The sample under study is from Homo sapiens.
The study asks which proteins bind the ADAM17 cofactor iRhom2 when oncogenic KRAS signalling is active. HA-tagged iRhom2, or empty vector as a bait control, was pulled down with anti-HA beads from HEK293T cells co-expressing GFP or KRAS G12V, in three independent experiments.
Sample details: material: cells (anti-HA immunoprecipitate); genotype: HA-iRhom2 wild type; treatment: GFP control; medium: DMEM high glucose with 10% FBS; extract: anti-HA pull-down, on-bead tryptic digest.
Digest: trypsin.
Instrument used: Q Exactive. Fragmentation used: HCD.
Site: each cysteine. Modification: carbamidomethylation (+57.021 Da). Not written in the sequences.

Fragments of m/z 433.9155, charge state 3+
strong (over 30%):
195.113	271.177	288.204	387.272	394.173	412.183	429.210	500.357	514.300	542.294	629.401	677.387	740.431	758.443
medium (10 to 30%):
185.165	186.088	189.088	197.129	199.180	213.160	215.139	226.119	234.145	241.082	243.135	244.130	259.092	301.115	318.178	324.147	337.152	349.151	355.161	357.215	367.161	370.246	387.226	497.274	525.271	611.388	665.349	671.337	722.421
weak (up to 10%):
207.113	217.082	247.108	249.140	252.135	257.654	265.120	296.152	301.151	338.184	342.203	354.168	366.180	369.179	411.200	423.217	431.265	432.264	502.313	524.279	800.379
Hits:
1) KDGQIEQ[Deamidated]LVLR [high, 99%]
Modifications: deamidation on Q7; Theoretical neutral mass: 1298.7194 Da; Precursor error: +4.0 ppm; Share of listed intensity explained: 64%; Taxon: Homo sapiens; Observed mass: 1298.725 Da; Residues the ladder does not order: K1-D2, L10-R11
Labelled peaks: 288.204 y(2)+, 387.272 y(3)+, 500.357 y(4)+, 629.401 y(5)+, 758.443 y(6)+, 244.130 b(2)+, 301.151 b(3)+, 429.210 b(4)+, 542.294 b(5)+, 671.337 b(6)+, 800.379 b(7)+, 271.177 y(2)-NH3+, 370.246 y(3)-NH3+, 740.431 y(6)-H2O+, 226.119 b(2)-H2O+, 411.200 b(4)-H2O+, 412.183 b(4)-NH3+, 524.279 b(5)-H2O+, 525.271 b(5)-NH3+, 514.300 a(5)+, 185.165 internal LV-CO, 186.088 internal GQ, 213.160 internal LV, 215.139 internal IE-CO, 241.082 internal EQ[Deamidated]-H2O, 243.135 internal IE, 259.092 internal EQ[Deamidated], 301.115 internal DGQ, 342.203 internal Q[Deamidated]LV